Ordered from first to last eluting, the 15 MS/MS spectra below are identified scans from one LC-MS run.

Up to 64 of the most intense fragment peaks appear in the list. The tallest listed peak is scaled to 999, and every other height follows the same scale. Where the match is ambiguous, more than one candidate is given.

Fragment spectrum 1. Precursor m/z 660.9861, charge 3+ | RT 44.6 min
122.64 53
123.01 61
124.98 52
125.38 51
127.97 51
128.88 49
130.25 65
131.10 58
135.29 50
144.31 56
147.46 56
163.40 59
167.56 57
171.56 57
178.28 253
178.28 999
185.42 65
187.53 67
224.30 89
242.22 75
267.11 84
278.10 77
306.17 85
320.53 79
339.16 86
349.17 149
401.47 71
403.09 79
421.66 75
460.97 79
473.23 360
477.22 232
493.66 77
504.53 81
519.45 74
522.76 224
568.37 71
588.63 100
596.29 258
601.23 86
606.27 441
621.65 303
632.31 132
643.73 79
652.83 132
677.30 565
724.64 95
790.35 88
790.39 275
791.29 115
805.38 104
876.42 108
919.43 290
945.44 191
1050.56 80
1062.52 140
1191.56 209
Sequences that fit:
1) EHPEALQASVEIAEQC[+71.0371]R (probable, 90%)
Ion assignments:
349.17	y2
477.22	y3
606.27	y4
677.30	y5
339.16	y5 2+
790.39	y6
919.43	y7
267.11	b2
805.38	b7
876.42	b8
1062.52	b10
1191.56	b11
596.29	b11 2+
652.83	b12 2+
945.44	b9-H2O
473.23	b9-H2O 2+
522.76	b10-H2O 2+

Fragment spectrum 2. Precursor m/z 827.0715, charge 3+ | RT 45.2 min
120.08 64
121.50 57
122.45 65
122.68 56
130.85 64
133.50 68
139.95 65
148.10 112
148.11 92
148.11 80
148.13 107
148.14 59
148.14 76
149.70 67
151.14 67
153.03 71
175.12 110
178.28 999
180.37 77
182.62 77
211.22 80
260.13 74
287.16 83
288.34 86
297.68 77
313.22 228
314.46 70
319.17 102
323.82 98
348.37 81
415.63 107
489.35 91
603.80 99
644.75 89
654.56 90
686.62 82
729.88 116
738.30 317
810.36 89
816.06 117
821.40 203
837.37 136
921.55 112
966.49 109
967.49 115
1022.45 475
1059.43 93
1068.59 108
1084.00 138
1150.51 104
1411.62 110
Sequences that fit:
1) KAIPGALNGVM[+15.9949]FNQGQVC[+71.0371]C[+71.0371]AGSR (probable, 90%)
Ion assignments:
175.12	y1
319.17	y3
738.30	y6
837.37	y7
1022.45	y9
1150.51	y10
1411.62	y12
1084.00	y20 2+
313.22	b3
921.55	b10
1068.59	b11
148.11	b3-H2O 2+
821.40	p-NH3 3+
120.08	imm F

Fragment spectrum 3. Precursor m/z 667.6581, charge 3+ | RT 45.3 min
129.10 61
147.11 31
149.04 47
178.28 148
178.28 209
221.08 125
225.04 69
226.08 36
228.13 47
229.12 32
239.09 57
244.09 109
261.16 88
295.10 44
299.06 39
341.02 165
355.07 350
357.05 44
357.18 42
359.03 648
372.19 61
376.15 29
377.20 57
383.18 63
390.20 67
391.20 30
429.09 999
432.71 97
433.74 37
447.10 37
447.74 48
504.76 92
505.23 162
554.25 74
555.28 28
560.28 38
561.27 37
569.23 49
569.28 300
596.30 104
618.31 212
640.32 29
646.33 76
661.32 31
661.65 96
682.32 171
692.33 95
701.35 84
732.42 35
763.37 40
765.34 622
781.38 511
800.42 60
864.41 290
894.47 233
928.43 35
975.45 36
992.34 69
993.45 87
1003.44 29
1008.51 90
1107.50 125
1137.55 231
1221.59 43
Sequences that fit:
1) ATGSHDLVLNEVM[+15.9949]LDENK (secure, 99%)
Bonds covered: 12 of 17
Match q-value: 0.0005
Ion assignments:
147.11	y1
261.16	y2
390.20	y3
505.23	y4
618.31	y5
765.34	y6
383.18	y6 2+
864.41	y7
432.71	y7 2+
993.45	y8
1107.50	y9
554.25	y9 2+
569.23	b6
682.32	b7
781.38	b8
391.20	b8 2+
894.47	b9
447.74	b9 2+
1008.51	b10
504.76	b10 2+
1137.55	b11
569.28	b11 2+
692.33	b13 2+
129.10	y1-H2O
372.19	y3-H2O
701.35	y6-CH4SO
800.42	y7-CH4SO
975.45	y8-H2O
763.37	b8-H2O
560.28	b11-H2O 2+
646.33	p-CH4SO 3+
661.65	p-H2O 3+
226.08	internal NE-H2O
228.13	internal LN
229.12	internal DL
244.09	internal NE
357.18	internal LNE
376.15	internal EVM[+15.9949]

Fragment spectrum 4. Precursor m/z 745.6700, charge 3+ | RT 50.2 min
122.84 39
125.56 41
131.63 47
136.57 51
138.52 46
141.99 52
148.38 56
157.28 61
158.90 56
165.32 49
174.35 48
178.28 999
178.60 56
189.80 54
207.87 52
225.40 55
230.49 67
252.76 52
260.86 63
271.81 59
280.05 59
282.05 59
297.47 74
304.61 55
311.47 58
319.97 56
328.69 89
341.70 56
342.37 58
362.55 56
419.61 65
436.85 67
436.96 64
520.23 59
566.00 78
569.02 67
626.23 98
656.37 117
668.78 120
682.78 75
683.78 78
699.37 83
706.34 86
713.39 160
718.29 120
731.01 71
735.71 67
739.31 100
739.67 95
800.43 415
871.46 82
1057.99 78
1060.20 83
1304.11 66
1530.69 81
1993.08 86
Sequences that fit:
1) C[+71.0371]PYHGDC[+71.0371]FEGLASGPAIEAR (probable, 90%)
Ion assignments:
656.37	y6
328.69	y6 2+
713.39	y7
800.43	y8
871.46	y9
626.23	b10 2+
682.78	b11 2+
718.29	b12 2+
739.67	p-H2O 3+

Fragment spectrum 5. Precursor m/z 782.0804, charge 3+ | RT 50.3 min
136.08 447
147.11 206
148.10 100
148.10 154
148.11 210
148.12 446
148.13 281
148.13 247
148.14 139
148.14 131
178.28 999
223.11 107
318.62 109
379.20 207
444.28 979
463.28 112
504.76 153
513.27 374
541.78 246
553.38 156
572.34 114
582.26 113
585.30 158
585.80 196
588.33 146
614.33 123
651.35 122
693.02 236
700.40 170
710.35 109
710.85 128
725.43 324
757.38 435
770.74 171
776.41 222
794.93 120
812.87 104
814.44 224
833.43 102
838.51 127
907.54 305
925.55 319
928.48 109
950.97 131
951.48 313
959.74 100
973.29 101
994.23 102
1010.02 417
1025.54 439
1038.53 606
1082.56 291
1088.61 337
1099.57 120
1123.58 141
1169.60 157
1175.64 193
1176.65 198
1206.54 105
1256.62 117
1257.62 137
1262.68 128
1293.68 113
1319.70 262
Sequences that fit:
1) GRIILGDLSYSSGPNNQQPSIK (secure, 99%)
Bonds covered: 14 of 21
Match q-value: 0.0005
Ion assignments:
147.11	y1
444.28	y4
572.34	y5
700.40	y6
814.44	y7
928.48	y8
1025.54	y9
513.27	y9 2+
1082.56	y10
541.78	y10 2+
1169.60	y11
585.30	y11 2+
1256.62	y12
710.35	y13 2+
553.38	b5
725.43	b7
838.51	b8
925.55	b9
463.28	b9 2+
1088.61	b10
1175.64	b11
588.33	b11 2+
1262.68	b12
1319.70	b13
950.97	b18 2+
1099.57	b21 2+
504.76	y9-NH3 2+
907.54	b9-H2O
651.35	b13-H2O 2+
757.38	b15-NH3 2+
776.41	p-NH3 3+
582.26	internal PNNQQ
136.08	imm Y
585.80	y11 2+ isotope
710.85	y13 2+ isotope
1176.65	b11 isotope
1257.62	y12 isotope

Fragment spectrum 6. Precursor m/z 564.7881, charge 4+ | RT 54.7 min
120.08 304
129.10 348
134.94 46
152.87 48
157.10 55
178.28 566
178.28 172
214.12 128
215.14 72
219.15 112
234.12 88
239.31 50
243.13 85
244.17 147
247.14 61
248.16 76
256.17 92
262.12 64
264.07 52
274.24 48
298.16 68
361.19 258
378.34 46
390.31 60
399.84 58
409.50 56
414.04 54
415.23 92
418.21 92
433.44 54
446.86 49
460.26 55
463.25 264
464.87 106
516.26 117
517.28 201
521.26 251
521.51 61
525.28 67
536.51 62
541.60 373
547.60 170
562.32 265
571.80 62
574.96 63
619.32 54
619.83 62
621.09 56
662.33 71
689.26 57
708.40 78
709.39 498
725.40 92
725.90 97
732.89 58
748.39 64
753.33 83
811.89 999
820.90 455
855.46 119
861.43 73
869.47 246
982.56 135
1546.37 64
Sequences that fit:
1) GVVNFVPGSGAEVGDYLVDHPK (probable, 90%)
Bonds covered: 8 of 21
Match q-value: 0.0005
Ion assignments:
244.17	y2
298.16	y5 2+
708.40	y6
571.80	y10 2+
820.90	y16 2+
547.60	y16 3+
157.10	b2
256.17	b3
517.28	b5
811.89	y16-H2O 2+
861.43	y17-H2O 2+
129.10	a2
361.19	internal VNF
460.26	internal VVNF
120.08	imm F

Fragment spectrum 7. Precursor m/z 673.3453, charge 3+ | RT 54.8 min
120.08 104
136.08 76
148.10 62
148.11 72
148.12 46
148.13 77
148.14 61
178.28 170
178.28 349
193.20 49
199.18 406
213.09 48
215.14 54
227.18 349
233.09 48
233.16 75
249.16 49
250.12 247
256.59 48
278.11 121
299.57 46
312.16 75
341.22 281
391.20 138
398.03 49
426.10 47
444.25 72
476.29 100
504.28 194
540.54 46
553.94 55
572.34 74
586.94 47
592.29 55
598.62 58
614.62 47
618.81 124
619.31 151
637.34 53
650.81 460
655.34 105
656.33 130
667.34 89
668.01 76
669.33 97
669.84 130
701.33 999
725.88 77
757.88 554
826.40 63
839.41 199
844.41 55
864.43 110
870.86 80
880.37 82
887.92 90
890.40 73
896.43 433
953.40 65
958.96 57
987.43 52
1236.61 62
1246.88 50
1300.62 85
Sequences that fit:
1) LLNYITPDVVHVM[+15.9949]M[+15.9949]QGR (probable, 90%)
Bonds covered: 6 of 16
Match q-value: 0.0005
Ion assignments:
890.40	y7
1300.62	y11
650.81	y11 2+
701.33	y12 2+
757.88	y13 2+
839.41	y14 2+
896.43	y15 2+
227.18	b2
341.22	b3
504.28	b4
826.40	y7-CH4SO
1236.61	y11-CH4SO
618.81	y11-CH4SO 2+
669.33	y12-CH4SO 2+
725.88	y13-CH4SO 2+
864.43	y15-CH4SO 2+
887.92	y15-NH3 2+
199.18	a2
476.29	a4
667.34	p-H2O 3+
213.09	internal PD
215.14	internal IT
250.12	internal NY-CO
278.11	internal NY
312.16	internal PDV
391.20	internal LNY
136.08	imm Y
619.31	y11-CH4SO 2+ isotope
669.84	y12-CH4SO 2+ isotope

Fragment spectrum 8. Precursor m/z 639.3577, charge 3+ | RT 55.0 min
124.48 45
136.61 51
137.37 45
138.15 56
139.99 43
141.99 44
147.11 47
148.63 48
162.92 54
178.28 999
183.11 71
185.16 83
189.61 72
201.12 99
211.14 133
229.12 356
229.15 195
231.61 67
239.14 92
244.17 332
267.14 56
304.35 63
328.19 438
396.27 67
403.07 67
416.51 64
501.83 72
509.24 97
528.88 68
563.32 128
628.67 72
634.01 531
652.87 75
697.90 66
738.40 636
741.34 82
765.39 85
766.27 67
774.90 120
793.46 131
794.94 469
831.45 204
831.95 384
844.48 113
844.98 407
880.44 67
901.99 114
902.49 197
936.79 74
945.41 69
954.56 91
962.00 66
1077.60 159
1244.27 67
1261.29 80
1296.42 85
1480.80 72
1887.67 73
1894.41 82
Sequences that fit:
1) LDVIGNNIANVNTVGFKK (probable, 90%)
Bonds covered: 7 of 17
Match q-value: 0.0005
Ion assignments:
793.46	y7
1077.60	y10
652.87	y12 2+
738.40	y14 2+
794.94	y15 2+
844.48	y16 2+
563.32	y16 3+
901.99	y17 2+
229.12	b2
328.19	b3
201.12	a2
902.49	y17 2+ isotope

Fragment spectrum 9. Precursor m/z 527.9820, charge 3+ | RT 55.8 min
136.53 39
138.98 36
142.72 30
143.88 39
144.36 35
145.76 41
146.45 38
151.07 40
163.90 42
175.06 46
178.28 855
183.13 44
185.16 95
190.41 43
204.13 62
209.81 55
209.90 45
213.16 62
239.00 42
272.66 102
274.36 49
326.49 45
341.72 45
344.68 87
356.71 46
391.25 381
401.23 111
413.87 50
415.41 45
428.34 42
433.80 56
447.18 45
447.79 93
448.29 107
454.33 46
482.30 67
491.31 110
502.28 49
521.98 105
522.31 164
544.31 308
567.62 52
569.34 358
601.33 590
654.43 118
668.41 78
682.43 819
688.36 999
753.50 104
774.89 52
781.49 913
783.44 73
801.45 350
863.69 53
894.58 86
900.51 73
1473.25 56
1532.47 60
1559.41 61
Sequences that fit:
1) ERGLLIVLSGPSGVGK (probable, 90%)
Bonds covered: 7 of 15
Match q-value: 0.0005
Ion assignments:
204.13	y2
544.31	y6
272.66	y6 2+
601.33	y7
688.36	y8
344.68	y8 2+
801.45	y9
401.23	y9 2+
900.51	y10
569.34	b5
682.43	b6
341.72	b6 2+
781.49	b7
391.25	b7 2+
894.58	b8
447.79	b8 2+
491.31	b9 2+
783.44	y9-H2O
482.30	b9-H2O 2+
654.43	a6
753.50	a7
521.98	p-H2O 3+
185.16	internal IV-CO
213.16	internal IV
522.31	p-H2O 3+ isotope

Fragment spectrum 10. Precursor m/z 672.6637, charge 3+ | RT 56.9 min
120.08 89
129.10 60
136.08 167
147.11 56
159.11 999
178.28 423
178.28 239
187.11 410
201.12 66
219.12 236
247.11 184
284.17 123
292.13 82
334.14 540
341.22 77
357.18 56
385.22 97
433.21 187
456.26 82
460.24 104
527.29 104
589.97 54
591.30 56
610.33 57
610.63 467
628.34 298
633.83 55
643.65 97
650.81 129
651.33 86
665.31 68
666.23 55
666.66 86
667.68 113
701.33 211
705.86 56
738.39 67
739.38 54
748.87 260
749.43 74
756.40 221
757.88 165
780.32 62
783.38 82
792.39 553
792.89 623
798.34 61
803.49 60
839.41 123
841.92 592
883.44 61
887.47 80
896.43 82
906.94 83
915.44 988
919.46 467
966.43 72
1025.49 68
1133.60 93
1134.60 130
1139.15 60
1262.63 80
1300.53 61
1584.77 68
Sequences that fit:
1) SVM[+15.9949]VSSFETIYQTAATHK (secure, 99%)
Bonds covered: 15 of 17
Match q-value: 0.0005
Ion assignments:
147.11	y1
284.17	y2
385.22	y3
456.26	y4
527.29	y5
628.34	y6
756.40	y7
919.46	y8
460.24	y8 2+
1133.60	y10
1262.63	y11
748.87	y13 2+
792.39	y14 2+
841.92	y15 2+
915.44	y16 2+
610.63	y16 3+
643.65	y17 3+
187.11	b2
334.14	b3
433.21	b4
129.10	y1-H2O
610.33	y6-H2O
738.39	y7-H2O
739.38	y7-NH3
783.38	y14-H2O 2+
883.44	y16-CH4SO 2+
966.43	b9-H2O
159.11	a2
651.33	p-CH4SO 3+
666.66	p-H2O 3+
219.12	internal VM[+15.9949]-CO
247.11	internal VM[+15.9949]
292.13	internal YQ
120.08	imm F
136.08	imm Y
792.89	y14 2+ isotope
1134.60	y10 isotope

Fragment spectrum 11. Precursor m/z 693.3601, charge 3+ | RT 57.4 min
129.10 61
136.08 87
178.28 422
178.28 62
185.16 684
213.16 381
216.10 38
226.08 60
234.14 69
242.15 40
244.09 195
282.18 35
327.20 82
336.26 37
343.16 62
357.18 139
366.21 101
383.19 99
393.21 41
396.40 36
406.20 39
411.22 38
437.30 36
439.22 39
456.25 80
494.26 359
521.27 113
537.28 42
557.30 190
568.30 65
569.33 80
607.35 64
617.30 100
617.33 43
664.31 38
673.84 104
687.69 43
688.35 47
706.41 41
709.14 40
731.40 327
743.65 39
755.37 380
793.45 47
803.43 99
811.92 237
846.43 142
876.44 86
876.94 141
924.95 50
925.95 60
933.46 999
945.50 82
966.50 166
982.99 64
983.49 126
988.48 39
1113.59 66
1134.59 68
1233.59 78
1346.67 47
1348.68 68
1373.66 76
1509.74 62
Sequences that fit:
1) IVNEIYLEC[+71.0371]HSVLPYSK (probable, 90%)
Ion assignments:
234.14	y2
494.26	y4
607.35	y5
706.41	y6
793.45	y7
1233.59	y10
617.30	y10 2+
1346.67	y11
673.84	y11 2+
1509.74	y12
755.37	y12 2+
811.92	y13 2+
876.44	y14 2+
933.46	y15 2+
982.99	y16 2+
213.16	b2
327.20	b3
456.25	b4
569.33	b5
129.10	y1-H2O
924.95	y15-NH3 2+
439.22	b4-NH3
185.16	a2
687.69	p-NH3 3+
216.10	internal NE-CO
226.08	internal NE-H2O
244.09	internal NE
343.16	internal VNE
357.18	internal NEI
406.20	internal EIY
136.08	imm Y
876.94	y14 2+ isotope
983.49	y16 2+ isotope

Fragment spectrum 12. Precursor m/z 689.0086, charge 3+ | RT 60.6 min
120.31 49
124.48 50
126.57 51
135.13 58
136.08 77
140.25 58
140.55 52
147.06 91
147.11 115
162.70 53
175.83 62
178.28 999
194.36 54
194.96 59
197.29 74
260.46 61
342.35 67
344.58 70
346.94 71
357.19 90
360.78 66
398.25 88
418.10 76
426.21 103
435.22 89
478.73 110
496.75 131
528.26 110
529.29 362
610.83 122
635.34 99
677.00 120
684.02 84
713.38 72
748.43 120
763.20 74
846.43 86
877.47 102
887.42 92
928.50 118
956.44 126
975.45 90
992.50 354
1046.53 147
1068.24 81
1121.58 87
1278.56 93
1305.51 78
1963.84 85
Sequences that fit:
1) RIQMPSC[+71.0371]SVDELM[+15.9949]EVIK (probable, 90%)
Ion assignments:
147.11	y1
635.34	y5
748.43	y6
877.47	y7
992.50	y8
496.75	y8 2+
398.25	b3
529.29	b4
713.38	b6
357.19	b6 2+
887.42	b7
928.50	y8-CH4SO
956.44	b8-H2O
478.73	b8-H2O 2+
528.26	b9-H2O 2+

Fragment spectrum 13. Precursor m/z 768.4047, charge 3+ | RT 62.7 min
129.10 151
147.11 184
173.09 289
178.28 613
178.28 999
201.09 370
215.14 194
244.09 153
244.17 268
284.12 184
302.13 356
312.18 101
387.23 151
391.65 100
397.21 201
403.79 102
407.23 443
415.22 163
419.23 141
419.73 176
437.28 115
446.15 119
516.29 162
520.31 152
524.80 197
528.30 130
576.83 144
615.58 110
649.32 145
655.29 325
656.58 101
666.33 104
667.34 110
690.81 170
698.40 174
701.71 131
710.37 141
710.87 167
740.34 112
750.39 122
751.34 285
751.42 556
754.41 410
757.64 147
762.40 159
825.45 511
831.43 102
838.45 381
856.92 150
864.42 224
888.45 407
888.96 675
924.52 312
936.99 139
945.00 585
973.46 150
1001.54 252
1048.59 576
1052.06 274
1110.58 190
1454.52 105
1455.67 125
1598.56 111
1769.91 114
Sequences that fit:
1) AETILNEIENQPISPTIQHR (secure, 99%)
Bonds covered: 10 of 19
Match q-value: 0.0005
Ion assignments:
312.18	y2
751.42	y6
838.45	y7
419.73	y7 2+
1048.59	y9
524.80	y9 2+
710.37	y12 2+
831.43	y14 2+
888.45	y15 2+
945.00	y16 2+
1001.54	y17 2+
1052.06	y18 2+
701.71	y18 3+
201.09	b2
302.13	b3
415.22	b4
528.30	b5
516.29	y9-NH3 2+
284.12	b3-H2O
397.21	b4-H2O
173.09	a2
387.23	a4
762.40	p-H2O 3+
710.87	y12 2+ isotope
888.96	y15 2+ isotope

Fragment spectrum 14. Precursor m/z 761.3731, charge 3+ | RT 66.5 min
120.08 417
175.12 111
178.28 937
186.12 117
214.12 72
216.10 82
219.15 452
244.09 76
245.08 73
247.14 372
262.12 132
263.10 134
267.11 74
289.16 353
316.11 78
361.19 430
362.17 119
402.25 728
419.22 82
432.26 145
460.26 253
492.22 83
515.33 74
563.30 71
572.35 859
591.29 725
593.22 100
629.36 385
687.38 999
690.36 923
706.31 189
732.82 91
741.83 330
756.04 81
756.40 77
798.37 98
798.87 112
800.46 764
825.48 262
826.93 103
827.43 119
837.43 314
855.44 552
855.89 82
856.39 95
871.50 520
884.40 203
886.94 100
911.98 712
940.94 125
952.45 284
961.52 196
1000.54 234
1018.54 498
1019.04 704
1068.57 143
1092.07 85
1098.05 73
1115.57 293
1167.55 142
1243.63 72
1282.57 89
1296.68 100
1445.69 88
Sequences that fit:
1) HEGPAVVFDSQDEALDGIINR (secure, 99%)
Bonds covered: 17 of 20
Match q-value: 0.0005
Ion assignments:
175.12	y1
289.16	y2
402.25	y3
515.33	y4
572.35	y5
687.38	y6
800.46	y7
871.50	y8
1000.54	y9
1115.57	y10
1243.63	y11
1445.69	y13
267.11	b2
492.22	b5
591.29	b6
690.36	b7
837.43	b8
419.22	b8 2+
952.45	b9
1167.55	b11
1282.57	b12
706.31	b13 2+
741.83	b14 2+
798.37	b15 2+
855.89	b16 2+
884.40	b17 2+
940.94	b18 2+
886.94	y16-H2O 2+
732.82	b14-H2O 2+
563.30	a6
216.10	internal SQ
219.15	internal VF-CO
244.09	internal QD
245.08	internal DE
247.14	internal VF
263.10	internal FD
316.11	internal DEA
362.17	internal VFD
120.08	imm F
798.87	b15 2+ isotope
856.39	b16 2+ isotope

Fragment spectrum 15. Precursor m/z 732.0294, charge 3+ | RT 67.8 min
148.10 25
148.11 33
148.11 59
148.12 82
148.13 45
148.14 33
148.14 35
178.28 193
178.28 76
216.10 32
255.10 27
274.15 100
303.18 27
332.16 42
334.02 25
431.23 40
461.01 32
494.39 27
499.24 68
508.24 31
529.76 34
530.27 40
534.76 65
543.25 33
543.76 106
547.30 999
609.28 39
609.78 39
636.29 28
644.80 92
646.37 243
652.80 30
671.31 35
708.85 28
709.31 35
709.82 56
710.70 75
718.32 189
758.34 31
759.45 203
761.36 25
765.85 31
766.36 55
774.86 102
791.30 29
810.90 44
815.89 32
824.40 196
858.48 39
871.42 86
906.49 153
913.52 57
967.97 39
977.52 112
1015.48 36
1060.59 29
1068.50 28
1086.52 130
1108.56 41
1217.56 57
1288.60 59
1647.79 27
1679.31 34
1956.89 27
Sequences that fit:
1) ERQEQSLSGAMAM[+15.9949]LVPFGAR (secure, 99%)
Bonds covered: 12 of 19
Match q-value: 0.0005
Ion assignments:
303.18	y3
547.30	y5
274.15	y5 2+
646.37	y6
759.45	y7
906.49	y8
977.52	y9
1108.56	y10
543.25	b4
671.31	b5
758.34	b6
871.42	b7
1015.48	b9
508.24	b9 2+
1086.52	b10
543.76	b10 2+
1217.56	b11
609.28	b11 2+
1288.60	b12
644.80	b12 2+
718.32	b13 2+
774.86	b14 2+
1647.79	b15
824.40	b15 2+
530.27	y5-NH3
913.52	y9-CH4SO
499.24	b9-H2O 2+
1068.50	b10-H2O
534.76	b10-H2O 2+
636.29	b12-NH3 2+
709.31	b13-H2O 2+
765.85	b14-H2O 2+
815.89	b15-NH3 2+
710.70	p-CH4SO 3+
216.10	internal QS
332.16	internal AM[+15.9949]L
431.23	internal AM[+15.9949]LV
609.78	b11 2+ isotope
709.82	b13-H2O 2+ isotope
766.36	b14-H2O 2+ isotope

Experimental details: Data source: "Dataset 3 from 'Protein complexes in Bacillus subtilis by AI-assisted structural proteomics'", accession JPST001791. The material is from Bacillus subtilis subsp. subtilis str. 168. Cells crosslinked in suspension with DSSO, lysed; soluble proteome fractionated by protein SEC into pools; tryptic digestion; crosslinked peptides enriched by SCX and separated by peptide SEC; Orbitrap Fusion Lumos or Q Exactive HF LC-MS/MS. Recorded for this sample: strain: 168; material: cells, soluble proteome; treatment: in-cell crosslinking with DSSO; extract: crosslinked peptides enriched by cation exchange and size exclusion chromatography. Enzyme used for proteolysis: trypsin. Instrument | Orbitrap Fusion Lumos.